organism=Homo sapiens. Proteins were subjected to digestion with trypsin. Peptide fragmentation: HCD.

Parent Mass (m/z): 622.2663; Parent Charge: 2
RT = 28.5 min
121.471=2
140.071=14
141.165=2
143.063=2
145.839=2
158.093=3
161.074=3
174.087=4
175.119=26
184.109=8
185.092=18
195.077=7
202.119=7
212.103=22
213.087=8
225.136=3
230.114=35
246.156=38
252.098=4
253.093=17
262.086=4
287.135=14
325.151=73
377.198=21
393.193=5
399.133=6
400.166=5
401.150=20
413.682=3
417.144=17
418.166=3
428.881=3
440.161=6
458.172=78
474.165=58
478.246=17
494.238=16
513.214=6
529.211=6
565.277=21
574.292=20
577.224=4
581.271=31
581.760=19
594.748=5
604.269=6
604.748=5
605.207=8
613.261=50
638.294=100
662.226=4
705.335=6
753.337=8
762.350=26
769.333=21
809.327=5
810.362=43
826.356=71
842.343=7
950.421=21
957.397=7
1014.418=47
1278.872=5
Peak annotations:
- 175.119: y1
- 246.156: y2
- 393.193: y3
- 494.238: y4
- 581.271: y5
- 638.294: y6
- 769.333: y7
- 826.356: y8
- 413.682: y8(2+)
- 957.397: y9
- 1014.418: y10
- 230.114: b2
- 287.135: b3
- 158.093: y1-17
- 574.292: y6-64
- 705.335: y7-64
- 809.327: y8-17
- 950.421: y10-64
- 212.103: b2-18
- 213.087: b2-17
- 400.166: b4-18
- 401.150: b4-17
- 458.172: b5-17
- 202.119: a2
- 613.261: precursor-18(2+)
Possible sequences:
1. QTGMGMGSTM(+15.99)AR, 80%
2. QTGMGM(+15.99)GSTMAR, 20%
Same sequence; the site is what is uncertain.
Organism: Homo sapiens